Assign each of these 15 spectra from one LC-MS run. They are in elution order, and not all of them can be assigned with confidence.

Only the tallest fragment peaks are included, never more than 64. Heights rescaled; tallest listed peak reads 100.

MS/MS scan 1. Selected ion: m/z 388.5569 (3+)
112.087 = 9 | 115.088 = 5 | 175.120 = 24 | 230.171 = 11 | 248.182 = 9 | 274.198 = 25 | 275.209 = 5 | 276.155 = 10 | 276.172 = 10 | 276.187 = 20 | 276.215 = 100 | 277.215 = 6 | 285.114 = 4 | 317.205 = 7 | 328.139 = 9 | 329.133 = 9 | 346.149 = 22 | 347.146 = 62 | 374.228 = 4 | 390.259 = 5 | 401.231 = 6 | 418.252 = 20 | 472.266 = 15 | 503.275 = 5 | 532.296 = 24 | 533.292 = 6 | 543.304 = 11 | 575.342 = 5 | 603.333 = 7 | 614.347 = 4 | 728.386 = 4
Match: [TMT6plex]-STNAAASRR via the M+1 peak (0.99)
Molecular formula: C43[13C]4H84N17[15N]O16 | Backbone bonds with an ion: 5 of 8 | Species: Mus musculus
Fragment assignments: immonium R-NH3 = 112.087, y1 = 175.120, tag ion = 230.171, b1 = 317.205, a2 = 390.259, y3-NH3 = 401.231, b2 = 418.252, y4-NH3 = 472.266, b3 = 532.296, y5-NH3 = 543.304, a4 = 575.342, b4 = 603.333, b6-NH3 = 728.386

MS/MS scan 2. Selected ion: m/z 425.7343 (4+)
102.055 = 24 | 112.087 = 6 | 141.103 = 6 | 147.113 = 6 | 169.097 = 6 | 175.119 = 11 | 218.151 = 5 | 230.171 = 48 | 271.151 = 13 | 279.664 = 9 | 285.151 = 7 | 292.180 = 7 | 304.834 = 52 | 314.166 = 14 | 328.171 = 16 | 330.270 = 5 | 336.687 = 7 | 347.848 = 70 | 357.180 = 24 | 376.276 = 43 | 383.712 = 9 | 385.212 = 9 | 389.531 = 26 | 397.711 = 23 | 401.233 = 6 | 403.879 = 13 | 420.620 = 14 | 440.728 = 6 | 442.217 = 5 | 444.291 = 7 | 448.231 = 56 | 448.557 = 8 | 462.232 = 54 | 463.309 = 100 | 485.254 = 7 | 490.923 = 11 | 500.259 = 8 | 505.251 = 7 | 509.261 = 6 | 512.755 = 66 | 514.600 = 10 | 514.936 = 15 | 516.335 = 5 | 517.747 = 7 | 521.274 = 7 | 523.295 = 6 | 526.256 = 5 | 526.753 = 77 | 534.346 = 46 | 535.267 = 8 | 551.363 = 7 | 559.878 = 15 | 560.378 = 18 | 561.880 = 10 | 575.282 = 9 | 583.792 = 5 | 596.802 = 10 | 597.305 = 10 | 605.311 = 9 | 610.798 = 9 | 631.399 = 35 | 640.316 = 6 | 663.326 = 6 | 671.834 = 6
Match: [TMT6plex]-DGRD[Dehydrated]REEPASK[TMT6plex] (0.65); or [TMT6plex]-D[Dehydrated]GRDREEPASK[TMT6plex] (0.20)
The fragments leave the site open.
Species: Mus musculus
Fragment assignments, assuming the first: immonium E = 102.055, immonium R-NH3 = 112.087, internal-PA-CO = 141.103, internal-PA = 169.097, tag ion = 230.171, b5^3+ = 271.151, b3^2+ = 279.664, b6^3+ = 314.166, b4^2+ = 328.171, b7^3+ = 357.180, y1 = 376.276, b8^3+ = 389.531, b5-NH3^2+ = 397.711, b10^3+ = 442.217, b6-NH3^2+ = 462.232, y2 = 463.309, y3-H2O = 516.335, y7^2+ = 523.295, b7-H2O^2+ = 526.256, b7-NH3^2+ = 526.753, y3 = 534.346, b7^2+ = 535.267, b8-NH3^2+ = 575.282, b8^2+ = 583.792, b9-NH3^2+ = 610.798, y4 = 631.399

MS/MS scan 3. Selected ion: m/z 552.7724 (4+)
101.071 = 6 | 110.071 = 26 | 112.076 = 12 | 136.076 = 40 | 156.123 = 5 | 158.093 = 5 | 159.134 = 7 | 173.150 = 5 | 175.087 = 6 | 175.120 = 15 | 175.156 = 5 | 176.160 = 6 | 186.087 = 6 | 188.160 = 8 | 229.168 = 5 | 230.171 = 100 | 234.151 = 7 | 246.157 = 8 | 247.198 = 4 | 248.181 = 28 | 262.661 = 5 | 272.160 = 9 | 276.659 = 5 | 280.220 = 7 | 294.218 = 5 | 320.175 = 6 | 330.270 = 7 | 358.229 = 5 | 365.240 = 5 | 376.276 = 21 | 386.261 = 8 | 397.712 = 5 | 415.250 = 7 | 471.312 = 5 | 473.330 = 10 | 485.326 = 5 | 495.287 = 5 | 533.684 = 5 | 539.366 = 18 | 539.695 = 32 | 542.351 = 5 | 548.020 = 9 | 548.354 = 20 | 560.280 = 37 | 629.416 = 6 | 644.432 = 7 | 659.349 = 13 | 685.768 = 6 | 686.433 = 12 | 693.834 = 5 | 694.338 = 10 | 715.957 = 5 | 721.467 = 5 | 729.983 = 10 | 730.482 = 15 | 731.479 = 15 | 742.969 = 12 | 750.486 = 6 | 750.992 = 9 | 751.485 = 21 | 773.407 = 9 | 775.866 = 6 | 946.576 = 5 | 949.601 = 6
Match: [TMT6plex]-NAHSATTW[Oxidation]SGQYVGGAEAR (0.35)
Fragment assignments: immonium Q = 101.071, immonium H = 110.071, immonium Y = 136.076, y1-NH3 = 158.093, y1 = 175.120, internal-GGA = 186.087, tag ion = 230.171, y2 = 246.157, b3^2+ = 276.659, b4^2+ = 320.175, b2 = 415.250, y6 = 560.280, y7 = 659.349, b11^2+ = 693.834

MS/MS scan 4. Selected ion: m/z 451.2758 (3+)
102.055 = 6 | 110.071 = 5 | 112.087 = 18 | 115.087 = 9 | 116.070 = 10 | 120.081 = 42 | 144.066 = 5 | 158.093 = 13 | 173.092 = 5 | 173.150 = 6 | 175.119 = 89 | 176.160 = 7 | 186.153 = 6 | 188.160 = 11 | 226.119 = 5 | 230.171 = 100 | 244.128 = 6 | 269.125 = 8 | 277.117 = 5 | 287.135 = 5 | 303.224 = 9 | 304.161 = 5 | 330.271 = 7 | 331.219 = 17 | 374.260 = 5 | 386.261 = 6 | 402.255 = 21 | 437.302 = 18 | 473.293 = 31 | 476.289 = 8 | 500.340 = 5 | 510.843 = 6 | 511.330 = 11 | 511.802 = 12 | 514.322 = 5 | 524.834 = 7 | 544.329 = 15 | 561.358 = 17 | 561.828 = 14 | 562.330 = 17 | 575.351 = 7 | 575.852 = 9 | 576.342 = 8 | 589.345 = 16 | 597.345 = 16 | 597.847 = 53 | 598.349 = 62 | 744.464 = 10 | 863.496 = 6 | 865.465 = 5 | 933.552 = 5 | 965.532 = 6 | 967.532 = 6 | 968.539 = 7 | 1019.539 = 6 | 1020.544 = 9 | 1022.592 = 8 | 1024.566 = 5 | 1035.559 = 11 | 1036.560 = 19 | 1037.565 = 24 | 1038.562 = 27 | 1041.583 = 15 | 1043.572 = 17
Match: [TMT6plex]-TAAAK[TMT6plex]FER (0.99)
Molecular formula: C55[13C]8H104N14[15N]2O16 | Backbone bonds with an ion: 7 of 7 | Species: Bos taurus | Peptide ends: one end was not made by the enzyme
Fragment assignments: immonium E = 102.055, immonium R-NH3 = 112.087, immonium F = 120.081, y1-NH3 = 158.093, y1 = 175.119, y3^2+ = 226.119, tag ion = 230.171, y2-NH3 = 287.135, a1 = 303.224, y2 = 304.161, b1 = 331.219, a2 = 374.260, b2 = 402.255, b3 = 473.293, internal-AAK[TMT6plex] = 500.340, b6^2+ = 524.834, b4 = 544.329

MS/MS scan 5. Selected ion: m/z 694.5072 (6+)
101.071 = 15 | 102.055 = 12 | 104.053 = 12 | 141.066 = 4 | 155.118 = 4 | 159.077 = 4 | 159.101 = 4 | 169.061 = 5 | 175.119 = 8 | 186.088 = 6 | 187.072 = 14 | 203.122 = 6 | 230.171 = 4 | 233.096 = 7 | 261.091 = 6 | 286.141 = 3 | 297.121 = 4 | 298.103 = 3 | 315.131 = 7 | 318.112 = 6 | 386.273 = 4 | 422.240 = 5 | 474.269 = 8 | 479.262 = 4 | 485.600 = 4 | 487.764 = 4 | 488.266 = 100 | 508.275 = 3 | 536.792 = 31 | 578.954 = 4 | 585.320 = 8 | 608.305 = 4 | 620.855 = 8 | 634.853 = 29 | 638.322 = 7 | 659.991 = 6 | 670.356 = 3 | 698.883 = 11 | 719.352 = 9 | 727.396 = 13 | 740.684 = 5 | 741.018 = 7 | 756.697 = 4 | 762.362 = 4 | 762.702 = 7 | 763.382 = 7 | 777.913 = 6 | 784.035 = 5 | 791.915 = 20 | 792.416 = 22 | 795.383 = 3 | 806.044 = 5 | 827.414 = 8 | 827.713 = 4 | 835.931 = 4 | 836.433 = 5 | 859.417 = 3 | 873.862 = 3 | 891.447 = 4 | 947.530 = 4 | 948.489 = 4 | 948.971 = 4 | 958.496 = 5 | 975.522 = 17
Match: [TMT6plex]-RPQYSNPPVQGEVMEGADNQGAGEQGRPVRQNM[Oxidation]YR via the M+1 peak (0.50); or [TMT6plex]-RPQYSNPPVQGEVM[Oxidation]EGADNQGAGEQGRPVRQNMYR via the M+1 peak (0.35)
The fragments leave the site open.
Species: Mus musculus
Fragment assignments, assuming the first: immonium Q = 101.071, immonium E = 102.055, immonium M = 104.053, internal-GE-CO = 159.077, internal-GE-H2O = 169.061, y1 = 175.119, internal-QG = 186.088, internal-GE = 187.072, tag ion = 230.171, internal-ME-CO = 233.096, internal-ME = 261.091, internal-GEV = 286.141, internal-QGE-H2O = 297.121, internal-QGE = 315.131, internal-MEG = 318.112, b1 = 386.273, b5-H2O^2+ = 422.240, b6-H2O^2+ = 479.262, b6^2+ = 488.266, b7^2+ = 536.792, y15^3+ = 578.954, b8^2+ = 585.320, internal-PPVQGE = 608.305, b9^2+ = 634.853, y10-NH3^2+ = 638.322, b10^2+ = 698.883, b11^2+ = 727.396, y20^3+ = 740.684, y20^3+ M+1 = 741.018, b12^2+ = 791.915, b12^2+ M+1 = 792.416, y13-NH3^2+ = 795.383, y15-NH3^2+ = 859.417, a6 = 947.530, b6-NH3 = 958.496, b6 = 975.522

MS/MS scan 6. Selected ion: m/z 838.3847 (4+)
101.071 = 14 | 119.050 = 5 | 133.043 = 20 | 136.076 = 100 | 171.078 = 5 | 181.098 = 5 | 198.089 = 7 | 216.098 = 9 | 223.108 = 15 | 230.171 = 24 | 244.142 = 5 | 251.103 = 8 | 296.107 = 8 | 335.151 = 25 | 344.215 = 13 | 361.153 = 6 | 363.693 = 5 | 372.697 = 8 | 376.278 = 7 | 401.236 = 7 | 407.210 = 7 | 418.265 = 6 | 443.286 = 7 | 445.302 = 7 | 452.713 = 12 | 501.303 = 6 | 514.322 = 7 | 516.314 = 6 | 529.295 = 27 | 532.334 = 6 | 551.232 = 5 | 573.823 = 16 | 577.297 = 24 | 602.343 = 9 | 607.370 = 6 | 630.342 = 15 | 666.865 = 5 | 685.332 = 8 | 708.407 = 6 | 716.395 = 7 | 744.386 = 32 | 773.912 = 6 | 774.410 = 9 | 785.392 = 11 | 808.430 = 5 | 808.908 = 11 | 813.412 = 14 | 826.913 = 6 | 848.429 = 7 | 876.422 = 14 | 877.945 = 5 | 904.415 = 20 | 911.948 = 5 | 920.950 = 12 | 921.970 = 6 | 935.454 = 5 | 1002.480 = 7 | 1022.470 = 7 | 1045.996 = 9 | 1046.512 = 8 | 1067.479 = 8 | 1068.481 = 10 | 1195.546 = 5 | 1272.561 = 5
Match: [TMT6plex]-NGQTNC[Carbamidomethyl]YQSYSTM[Oxidation]SITDC[Carbamidomethyl]RETGSSK[TMT6plex] via the M+1 peak (0.98)
Molecular formula: C129[13C]8H219N37[15N]2O52S3 | Backbone bonds with an ion: 14 of 24 | Species: Bos taurus
Fragment assignments: immonium Q = 101.071, immonium C(cam) = 133.043, immonium Y = 136.076, internal-TN-H2O = 198.089, internal-TN = 216.098, internal-SY-CO = 223.108, tag ion = 230.171, internal-SY = 251.103, b1 = 344.215, y1 = 376.278, b2 = 401.236, y2-H2O = 445.302, a3 = 501.303, b3 = 529.295, y3-H2O = 532.334, y8^2+ = 577.297, y4 = 607.370, b4 = 630.342, y10^2+ = 685.332, y5 = 708.407, a5 = 716.395, b5 = 744.386, y12^2+ = 785.392, a6 = 876.422, b6 = 904.415, b7 = 1067.479, b7 M+1 = 1068.481, b8 = 1195.546

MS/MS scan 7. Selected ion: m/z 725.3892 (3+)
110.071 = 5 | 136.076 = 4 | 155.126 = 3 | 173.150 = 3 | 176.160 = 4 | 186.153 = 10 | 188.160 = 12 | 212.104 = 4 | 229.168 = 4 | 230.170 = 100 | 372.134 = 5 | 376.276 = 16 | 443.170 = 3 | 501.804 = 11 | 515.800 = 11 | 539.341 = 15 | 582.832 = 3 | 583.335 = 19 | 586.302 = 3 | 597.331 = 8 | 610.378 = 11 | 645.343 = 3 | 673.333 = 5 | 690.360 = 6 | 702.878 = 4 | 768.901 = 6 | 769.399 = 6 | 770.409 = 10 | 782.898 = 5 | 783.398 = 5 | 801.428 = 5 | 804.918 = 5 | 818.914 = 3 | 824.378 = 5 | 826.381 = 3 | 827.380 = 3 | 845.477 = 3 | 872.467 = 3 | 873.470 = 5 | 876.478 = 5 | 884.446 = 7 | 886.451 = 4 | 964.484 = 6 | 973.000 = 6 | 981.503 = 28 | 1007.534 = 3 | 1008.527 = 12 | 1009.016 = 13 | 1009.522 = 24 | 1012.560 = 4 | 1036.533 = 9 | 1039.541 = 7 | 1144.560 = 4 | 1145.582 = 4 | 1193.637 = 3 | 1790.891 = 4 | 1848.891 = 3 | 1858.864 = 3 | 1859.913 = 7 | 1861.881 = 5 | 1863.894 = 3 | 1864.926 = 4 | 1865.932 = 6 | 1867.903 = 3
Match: [TMT6plex]-ET[Dehydrated]GSSK[TMT6plex]YPNC[Carbamidomethyl]AYK[TMT6plex] (0.30); or [TMT6plex]-ETGS[Dehydrated]SK[TMT6plex]YPNC[Carbamidomethyl]AYK[TMT6plex] (0.20); or [TMT6plex]-E[Dehydrated]TGSSK[TMT6plex]YPNC[Carbamidomethyl]AYK[TMT6plex] (0.15); or [TMT6plex]-ETGSS[Dehydrated]K[TMT6plex]YPNC[Carbamidomethyl]AYK[TMT6plex] (0.15)
The fragments leave the site open.
Species: Bos taurus
Fragment assignments, assuming the first: immonium Y = 136.076, tag ion = 230.170, internal-PNC[Carbamidomethyl] = 372.134, y1 = 376.276, internal-PNC[Carbamidomethyl]A = 443.170, b6^2+ = 515.800, y2 = 539.341, b4 = 586.302, b7^2+ = 597.331, y3 = 610.378, a5 = 645.343, b5 = 673.333, b9^2+ = 702.878, y4 = 770.409, b10^2+ = 782.898, b10^2+ M+1 = 783.398, y5 = 884.446, y6-NH3 = 964.484, y6 = 981.503, y7 = 1144.560, b7 = 1193.637

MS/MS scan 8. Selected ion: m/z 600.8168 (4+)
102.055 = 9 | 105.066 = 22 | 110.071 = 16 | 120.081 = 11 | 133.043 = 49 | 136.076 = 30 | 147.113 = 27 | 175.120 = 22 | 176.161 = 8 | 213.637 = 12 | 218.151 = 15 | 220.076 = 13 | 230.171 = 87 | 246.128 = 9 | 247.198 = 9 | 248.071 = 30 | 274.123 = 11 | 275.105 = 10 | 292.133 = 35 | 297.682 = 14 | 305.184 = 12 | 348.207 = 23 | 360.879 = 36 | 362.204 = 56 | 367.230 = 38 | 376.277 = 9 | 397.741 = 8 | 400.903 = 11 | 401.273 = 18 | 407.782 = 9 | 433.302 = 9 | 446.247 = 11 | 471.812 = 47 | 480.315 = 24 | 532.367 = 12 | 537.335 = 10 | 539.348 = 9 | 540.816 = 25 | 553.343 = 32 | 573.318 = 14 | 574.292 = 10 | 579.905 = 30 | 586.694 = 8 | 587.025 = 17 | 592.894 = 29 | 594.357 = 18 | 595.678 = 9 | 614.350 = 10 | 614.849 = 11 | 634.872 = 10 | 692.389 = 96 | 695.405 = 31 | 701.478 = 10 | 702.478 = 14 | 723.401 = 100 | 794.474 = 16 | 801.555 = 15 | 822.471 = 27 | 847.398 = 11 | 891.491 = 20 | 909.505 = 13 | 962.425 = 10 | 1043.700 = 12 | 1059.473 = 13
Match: [TMT6plex]-SHGPK[TMT6plex]DFLPDGSEAQAER via the M+1 peak (0.85)
Molecular formula: C98[13C]8H165N27[15N]2O34 | Backbone bonds with an ion: 7 of 17 | Species: Mus musculus
Fragment assignments: immonium E = 102.055, immonium H = 110.071, immonium F = 120.081, y1 = 175.120, tag ion = 230.171, b6^3+ = 360.879, b6^2+ = 540.816, y5 = 574.292, b7^2+ = 614.350, b7^2+ M+1 = 614.849, y8 = 847.398, y9 = 962.425, y10 = 1059.473

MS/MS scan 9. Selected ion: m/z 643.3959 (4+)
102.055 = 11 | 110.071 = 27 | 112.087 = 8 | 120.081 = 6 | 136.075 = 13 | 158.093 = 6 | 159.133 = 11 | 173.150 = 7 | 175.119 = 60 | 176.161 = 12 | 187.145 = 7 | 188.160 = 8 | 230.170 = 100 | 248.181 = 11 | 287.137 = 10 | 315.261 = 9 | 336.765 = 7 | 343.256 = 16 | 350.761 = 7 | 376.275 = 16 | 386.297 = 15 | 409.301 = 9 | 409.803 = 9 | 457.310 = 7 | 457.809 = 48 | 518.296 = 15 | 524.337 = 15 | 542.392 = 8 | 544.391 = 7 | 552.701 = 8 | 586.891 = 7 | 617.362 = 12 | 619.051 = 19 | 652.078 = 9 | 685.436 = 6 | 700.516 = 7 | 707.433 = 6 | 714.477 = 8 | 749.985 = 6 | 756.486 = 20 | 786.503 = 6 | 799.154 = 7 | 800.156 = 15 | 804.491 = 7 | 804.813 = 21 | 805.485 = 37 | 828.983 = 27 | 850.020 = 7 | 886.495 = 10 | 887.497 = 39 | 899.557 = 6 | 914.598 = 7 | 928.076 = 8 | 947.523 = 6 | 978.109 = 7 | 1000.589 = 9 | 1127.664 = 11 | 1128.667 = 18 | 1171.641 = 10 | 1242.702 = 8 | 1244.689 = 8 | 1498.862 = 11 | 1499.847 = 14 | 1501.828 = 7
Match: [TMT6plex]-IK[TMT6plex]VN[Deamidated]GK[TMT6plex]AGNLGGGVVTIER (0.99)
Molecular formula: C105[13C]12H203N28[15N]3O32 | Backbone bonds with an ion: 14 of 18 | Species: Mus musculus
Fragment assignments: immonium E = 102.055, immonium R-NH3 = 112.087, y1-NH3 = 158.093, y1 = 175.119, tag ion = 230.170, y2-NH3 = 287.137, a1 = 315.261, b1 = 343.256, b2^2+ = 350.761, b4^2+ = 457.809, y4 = 518.296, b9^3+ = 524.337, y5 = 617.362, b13^3+ = 619.051, b14^3+ = 652.078, b2 = 700.516, b17^3+ = 756.486, y15^2+ = 828.983, y16^2+ = 886.495, y9 = 887.497, b12^2+ = 899.557, b4 = 914.598, b13^2+ = 928.076, y10 = 1000.589, y12 = 1171.641, y13 = 1242.702

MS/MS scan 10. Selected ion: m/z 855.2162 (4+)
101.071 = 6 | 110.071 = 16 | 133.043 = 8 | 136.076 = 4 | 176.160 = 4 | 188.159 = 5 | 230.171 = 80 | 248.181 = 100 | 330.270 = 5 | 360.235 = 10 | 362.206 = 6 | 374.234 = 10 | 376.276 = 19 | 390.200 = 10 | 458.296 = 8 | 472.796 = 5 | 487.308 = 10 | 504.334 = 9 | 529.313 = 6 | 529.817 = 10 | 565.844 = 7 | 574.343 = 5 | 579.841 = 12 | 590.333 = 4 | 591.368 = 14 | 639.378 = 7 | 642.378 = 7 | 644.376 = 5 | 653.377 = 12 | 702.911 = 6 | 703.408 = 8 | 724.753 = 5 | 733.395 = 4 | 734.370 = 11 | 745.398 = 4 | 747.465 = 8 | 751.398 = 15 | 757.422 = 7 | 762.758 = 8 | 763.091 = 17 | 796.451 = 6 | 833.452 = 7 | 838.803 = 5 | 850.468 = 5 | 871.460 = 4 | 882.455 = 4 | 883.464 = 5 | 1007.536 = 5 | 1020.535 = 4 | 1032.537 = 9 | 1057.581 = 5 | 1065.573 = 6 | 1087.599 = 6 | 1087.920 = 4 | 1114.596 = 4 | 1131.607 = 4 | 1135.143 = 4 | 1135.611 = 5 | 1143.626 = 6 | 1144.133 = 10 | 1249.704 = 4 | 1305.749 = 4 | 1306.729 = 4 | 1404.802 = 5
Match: [TMT6plex]-C[Carbamidomethyl]K[TMT6plex]PVNTFVHESLADVQAVC[Carbamidomethyl]SQK[TMT6plex]NV (0.40)
Fragment assignments: immonium Q = 101.071, immonium H = 110.071, immonium C(cam) = 133.043, tag ion = 230.171, a1 = 362.206, b2^2+ = 374.234, b1 = 390.200, b5^2+ = 529.313, b6^2+ = 579.841, b7-H2O^2+ = 644.376, b7^2+ = 653.377, b8^2+ = 702.911, b8^2+ M+1 = 703.408, b2 = 747.465, b14-NH3^2+ = 1020.535, b7 = 1305.749, b8 = 1404.802

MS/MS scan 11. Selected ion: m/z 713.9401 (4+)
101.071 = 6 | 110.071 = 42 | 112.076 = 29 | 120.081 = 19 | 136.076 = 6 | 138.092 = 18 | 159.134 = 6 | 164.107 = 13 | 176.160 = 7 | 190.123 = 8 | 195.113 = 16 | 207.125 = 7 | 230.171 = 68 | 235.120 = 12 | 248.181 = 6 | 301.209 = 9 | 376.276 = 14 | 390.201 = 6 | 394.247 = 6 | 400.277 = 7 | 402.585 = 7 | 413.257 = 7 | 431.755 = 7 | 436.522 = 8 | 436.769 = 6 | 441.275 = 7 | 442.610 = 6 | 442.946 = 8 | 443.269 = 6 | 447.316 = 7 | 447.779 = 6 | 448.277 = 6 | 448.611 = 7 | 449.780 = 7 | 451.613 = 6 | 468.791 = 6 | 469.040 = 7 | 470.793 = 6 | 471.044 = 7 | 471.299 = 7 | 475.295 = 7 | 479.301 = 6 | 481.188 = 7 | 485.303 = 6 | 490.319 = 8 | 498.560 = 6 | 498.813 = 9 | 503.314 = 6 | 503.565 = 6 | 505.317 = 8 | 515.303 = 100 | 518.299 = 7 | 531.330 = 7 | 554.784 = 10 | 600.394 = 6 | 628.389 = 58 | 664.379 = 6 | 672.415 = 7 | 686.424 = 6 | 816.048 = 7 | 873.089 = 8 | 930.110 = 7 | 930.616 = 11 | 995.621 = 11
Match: [TMT6plex]-AVDIPHMDIEALK[TMT6plex]K[TMT6plex]LNK[TMT6plex] via the M+1 peak (0.99)
Molecular formula: C118[13C]16H227N27[15N]4O33S | Backbone bonds with an ion: 10 of 16 | Species: Mus musculus
Fragment assignments: immonium H = 110.071, tag ion = 230.171, b1 = 301.209, y1 = 376.276, b2 = 400.277, b6^2+ = 431.755, internal-PHMD = 481.188, y2 = 490.319, b3 = 515.303, b8^2+ = 554.784, a4 = 600.394, b4 = 628.389, y8^2+ = 816.048, y10^2+ = 930.110, y10^2+ M+1 = 930.616, y11^2+ = 995.621

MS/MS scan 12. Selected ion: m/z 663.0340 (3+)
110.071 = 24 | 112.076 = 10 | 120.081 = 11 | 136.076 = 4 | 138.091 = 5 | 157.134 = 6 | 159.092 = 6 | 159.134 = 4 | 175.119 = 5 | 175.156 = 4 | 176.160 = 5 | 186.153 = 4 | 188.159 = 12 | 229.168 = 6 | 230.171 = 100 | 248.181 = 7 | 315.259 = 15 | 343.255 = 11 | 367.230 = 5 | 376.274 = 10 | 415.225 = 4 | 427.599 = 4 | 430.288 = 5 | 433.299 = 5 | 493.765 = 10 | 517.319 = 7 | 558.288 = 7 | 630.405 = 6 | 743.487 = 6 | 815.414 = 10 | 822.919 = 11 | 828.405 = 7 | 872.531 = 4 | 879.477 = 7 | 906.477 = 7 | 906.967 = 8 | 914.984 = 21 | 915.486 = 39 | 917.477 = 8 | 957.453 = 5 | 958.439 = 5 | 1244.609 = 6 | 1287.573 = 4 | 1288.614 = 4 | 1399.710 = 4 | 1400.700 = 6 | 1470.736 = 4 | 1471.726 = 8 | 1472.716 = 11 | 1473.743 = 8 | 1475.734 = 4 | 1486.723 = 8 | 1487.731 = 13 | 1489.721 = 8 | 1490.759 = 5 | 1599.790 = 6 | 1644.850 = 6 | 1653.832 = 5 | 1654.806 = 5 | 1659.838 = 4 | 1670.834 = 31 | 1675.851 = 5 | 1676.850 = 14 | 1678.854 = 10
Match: [TMT6plex]-ISSLLEEQFQQGK[TMT6plex] + a sodium ion in place of a proton (+21.982 Da) (site open) (0.90)
Species: Mus musculus
Fragment assignments: immonium F = 120.081, tag ion = 230.171, a1 = 315.259, b1 = 343.255, y1 = 376.274, b2 = 430.288, y2 = 433.299, b3 = 517.319, y7^2+ = 558.288, b4 = 630.405, b5 = 743.487, y12^2+ = 822.919, b6 = 872.531, y8 = 1244.609, y12 = 1644.850

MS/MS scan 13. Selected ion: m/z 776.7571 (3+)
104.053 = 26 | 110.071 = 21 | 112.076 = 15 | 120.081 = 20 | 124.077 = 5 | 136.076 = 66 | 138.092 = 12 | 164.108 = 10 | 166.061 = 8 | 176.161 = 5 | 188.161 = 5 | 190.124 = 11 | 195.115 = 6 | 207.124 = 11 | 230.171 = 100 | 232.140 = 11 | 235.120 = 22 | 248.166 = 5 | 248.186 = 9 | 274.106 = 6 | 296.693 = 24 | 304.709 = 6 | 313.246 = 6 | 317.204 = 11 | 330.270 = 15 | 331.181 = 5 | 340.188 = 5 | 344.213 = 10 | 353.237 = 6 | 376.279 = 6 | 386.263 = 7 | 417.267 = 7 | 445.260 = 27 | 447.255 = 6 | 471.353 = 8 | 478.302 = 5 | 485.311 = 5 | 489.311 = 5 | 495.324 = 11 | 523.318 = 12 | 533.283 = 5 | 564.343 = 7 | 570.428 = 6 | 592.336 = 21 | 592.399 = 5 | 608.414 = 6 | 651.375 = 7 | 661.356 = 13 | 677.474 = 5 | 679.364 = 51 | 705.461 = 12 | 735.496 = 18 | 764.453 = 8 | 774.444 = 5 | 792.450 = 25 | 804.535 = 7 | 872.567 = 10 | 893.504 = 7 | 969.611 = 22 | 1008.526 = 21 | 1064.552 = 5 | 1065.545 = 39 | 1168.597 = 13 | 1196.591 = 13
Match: [TMT6plex]-SQFSLTN[Deamidated]GMYPHK[TMT6plex]LVF (0.99)
Molecular formula: C103[13C]8H168N22[15N]2O28S | Backbone bonds with an ion: 12 of 15 | Species: Mus musculus
Fragment assignments: immonium M = 104.053, immonium H = 110.071, immonium F = 120.081, immonium Y = 136.076, internal-PH-CO = 207.124, tag ion = 230.171, internal-PH = 235.120, internal-TN[Deamidated]G = 274.106, b1 = 317.204, a2 = 417.267, b2 = 445.260, internal-K[TMT6plex]L = 471.353, y6^2+ = 485.311, internal-HK[TMT6plex] = 495.324, a3 = 564.343, b3 = 592.336, internal-HK[TMT6plex]L = 608.414, b4-H2O = 661.356, b4 = 679.364, internal-PHK[TMT6plex]L = 705.461, y4 = 735.496, a5 = 764.453, b5-H2O = 774.444, b5 = 792.450, internal-PHK[TMT6plex]LV = 804.535, y5 = 872.567, b6 = 893.504, y6 = 969.611, b7 = 1008.526, b8 = 1065.545, a9 = 1168.597, b9 = 1196.591

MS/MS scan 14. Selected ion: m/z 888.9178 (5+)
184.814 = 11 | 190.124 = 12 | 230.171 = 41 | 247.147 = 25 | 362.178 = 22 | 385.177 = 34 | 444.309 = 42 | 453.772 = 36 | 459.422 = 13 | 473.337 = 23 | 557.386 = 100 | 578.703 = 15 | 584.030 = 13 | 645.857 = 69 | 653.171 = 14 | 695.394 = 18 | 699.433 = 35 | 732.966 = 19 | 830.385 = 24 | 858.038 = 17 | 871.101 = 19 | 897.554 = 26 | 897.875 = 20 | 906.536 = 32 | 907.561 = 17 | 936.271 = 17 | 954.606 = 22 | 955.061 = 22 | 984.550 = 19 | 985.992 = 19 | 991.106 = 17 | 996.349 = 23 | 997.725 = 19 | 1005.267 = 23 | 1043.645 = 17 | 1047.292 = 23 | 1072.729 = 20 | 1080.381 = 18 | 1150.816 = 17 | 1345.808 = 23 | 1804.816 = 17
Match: [TMT6plex]-TILPHDPTADVFVIPAEEK[TMT6plex]PVEIQWVK[TMT6plex]PEPK[TMT6plex] via the M+1 peak (0.90)
Molecular formula: C197[13C]16H336N42[15N]4O55 | Backbone bonds with an ion: 7 of 30 | Species: Mus musculus
Fragment assignments: tag ion = 230.171, internal-DVF = 362.178, internal-DPTA = 385.177, b2 = 444.309, b6^2+ = 453.772, y2 = 473.337, b10^2+ = 645.857, b11^2+ = 695.394, y4 = 699.433, y11-NH3^2+ = 897.554, y17^3+ = 897.875, b6 = 906.536

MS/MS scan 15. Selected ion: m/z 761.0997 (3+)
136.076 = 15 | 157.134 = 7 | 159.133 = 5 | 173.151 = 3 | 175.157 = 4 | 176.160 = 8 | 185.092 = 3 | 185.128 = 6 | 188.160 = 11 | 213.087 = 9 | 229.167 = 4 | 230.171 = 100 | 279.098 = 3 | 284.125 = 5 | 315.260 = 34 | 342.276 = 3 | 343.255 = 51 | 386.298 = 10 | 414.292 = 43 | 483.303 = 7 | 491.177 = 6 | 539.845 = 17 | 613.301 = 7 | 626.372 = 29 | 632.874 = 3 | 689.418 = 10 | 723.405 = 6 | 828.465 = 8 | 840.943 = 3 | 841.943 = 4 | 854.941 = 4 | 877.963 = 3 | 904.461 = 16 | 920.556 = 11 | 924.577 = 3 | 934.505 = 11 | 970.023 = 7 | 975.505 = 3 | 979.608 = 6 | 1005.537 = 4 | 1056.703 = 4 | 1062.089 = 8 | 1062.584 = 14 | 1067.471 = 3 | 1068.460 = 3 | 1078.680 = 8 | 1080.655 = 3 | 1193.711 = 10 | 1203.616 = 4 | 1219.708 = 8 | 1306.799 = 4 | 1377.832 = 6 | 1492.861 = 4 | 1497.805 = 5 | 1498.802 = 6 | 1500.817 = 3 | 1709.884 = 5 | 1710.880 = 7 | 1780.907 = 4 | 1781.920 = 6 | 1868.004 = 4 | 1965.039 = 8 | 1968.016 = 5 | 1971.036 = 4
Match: no peptide assigned

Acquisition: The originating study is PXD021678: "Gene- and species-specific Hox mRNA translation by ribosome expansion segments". The specimen is from Mus musculus. Conditions of this sample: strain: C3H/10T1/2; material: cell lysate; extract: 4xS1m aptamer RNA pulldown, RNase A eluate. The peptides result from digestion with trypsin. Measured on LTQ Orbitrap Elite (HCD).